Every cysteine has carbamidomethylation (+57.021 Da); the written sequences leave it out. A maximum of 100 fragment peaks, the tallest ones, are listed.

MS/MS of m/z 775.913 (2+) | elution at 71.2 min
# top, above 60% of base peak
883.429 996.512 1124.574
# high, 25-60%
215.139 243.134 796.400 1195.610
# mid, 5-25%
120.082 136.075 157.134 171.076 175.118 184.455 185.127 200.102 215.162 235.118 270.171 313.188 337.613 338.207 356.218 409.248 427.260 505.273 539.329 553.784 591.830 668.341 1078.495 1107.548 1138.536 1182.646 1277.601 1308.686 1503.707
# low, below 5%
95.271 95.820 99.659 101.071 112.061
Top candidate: EILAQLSQYGTATR - 99%
Modifications: none
Molecular formula: C67H111N19O23
Monoisotopic mass: 1549.8100 Da
Protein's organism: Toxoplasma gondii
Neutral mass: 1549.811 Da
Ions assigned: 883.429: y8 | 996.512: y9 | 1124.574: y10 | 1195.610: y11 | 215.139: a2 | 243.134: b2 | 796.400: y7 | 668.341: y6 | 505.273: y5 | 1308.686: y12 | 338.207: b3-18 | 313.188: internal-LAQ | 409.248: b4-18 | 136.075: Imm-Y | 356.218: b3 | 175.118: y1 | 200.102: internal-AQ | 553.784: y10-18^2 | 157.134: internal-LA-28 | 185.127: internal-LA | 1107.548: y10-17 | 427.260: b4 | 101.071: Imm-Q

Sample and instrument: The material is from Toxoplasma gondii ME49. Conditions of this sample: strain: ME49; extract: in-gel tryptic digest. Peptides were produced with trypsin as the protease. Spectrometer: Orbitrap Eclipse.